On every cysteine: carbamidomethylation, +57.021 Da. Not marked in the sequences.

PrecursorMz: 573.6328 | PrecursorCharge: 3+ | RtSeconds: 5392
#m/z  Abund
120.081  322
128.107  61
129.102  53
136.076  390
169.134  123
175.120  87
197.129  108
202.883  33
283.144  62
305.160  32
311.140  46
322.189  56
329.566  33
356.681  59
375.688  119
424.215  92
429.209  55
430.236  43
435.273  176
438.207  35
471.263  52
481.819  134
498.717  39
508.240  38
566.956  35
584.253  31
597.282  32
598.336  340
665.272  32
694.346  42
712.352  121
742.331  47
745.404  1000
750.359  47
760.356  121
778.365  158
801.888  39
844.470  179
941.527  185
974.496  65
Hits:
1) (+42.01)-LDKESYPVFYLFR (prob. 99%)
Molecular formula: C84H119N17O22
Mass error: +2.9 ppm
Matched intensity: 79%
Cleavages seen: 7 of 12
Protein match: Endoplasmic reticulum resident protein 29 (ERP29, P30040)
Neutral mass: 1717.877 Da
Annotated peaks:
120.081 F immonium
128.107 a_1
136.076 Y immonium
169.134 internal PV-CO
175.120 y_1
197.129 internal PV
283.144 internal FY-CO
305.160 y_2-NH3
311.140 internal FY
322.189 y_2
429.209 b_7-H2O^2
435.273 y_3
438.207 b_7^2
471.263 y_7^2
508.240 internal KESY
597.282 b_5-H2O
598.336 y_4
745.404 y_5
760.356 b_6-H2O
778.365 b_6
844.470 y_6
941.527 y_7
974.496 b_8

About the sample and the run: Source species: Homo sapiens. The proteins had been digested by trypsin. Fragmentation by HCD.